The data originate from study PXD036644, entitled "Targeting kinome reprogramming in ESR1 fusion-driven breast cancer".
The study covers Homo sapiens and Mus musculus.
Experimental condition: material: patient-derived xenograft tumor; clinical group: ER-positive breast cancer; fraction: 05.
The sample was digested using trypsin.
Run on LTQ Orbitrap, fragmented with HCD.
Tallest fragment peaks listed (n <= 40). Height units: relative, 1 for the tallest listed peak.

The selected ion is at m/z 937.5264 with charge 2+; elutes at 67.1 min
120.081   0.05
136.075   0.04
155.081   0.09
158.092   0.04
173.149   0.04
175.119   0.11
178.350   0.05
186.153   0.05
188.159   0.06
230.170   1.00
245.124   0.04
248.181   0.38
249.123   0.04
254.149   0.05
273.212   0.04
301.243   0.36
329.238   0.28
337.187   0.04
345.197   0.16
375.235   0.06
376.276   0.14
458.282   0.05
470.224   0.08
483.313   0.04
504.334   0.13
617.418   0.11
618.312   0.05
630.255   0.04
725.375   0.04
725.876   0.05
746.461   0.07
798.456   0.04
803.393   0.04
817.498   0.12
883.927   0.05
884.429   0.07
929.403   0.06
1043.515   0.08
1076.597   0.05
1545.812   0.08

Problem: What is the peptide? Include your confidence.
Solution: (+229.16)-VPGVTDC(+57.02)VAEIQK(+229.16) - very high, 99%

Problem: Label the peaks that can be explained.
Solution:
230.17	cleaved tag
301.24	a1
329.24	b1
376.28	y1
504.33	y2
817.50	y5
617.42	y3
470.22	int. PGVTD
1545.81	y12
746.46	y4
1076.60	y7
254.15	int. PGV
483.31	b3
798.46	b6
630.26	int. PGVTDC(+57.02)

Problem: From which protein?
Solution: Nucleosome-remodeling factor subunit BPTF (BPTF, Q12830, Homo sapiens), residues 439 to 451.

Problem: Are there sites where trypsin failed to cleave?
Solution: No site was missed.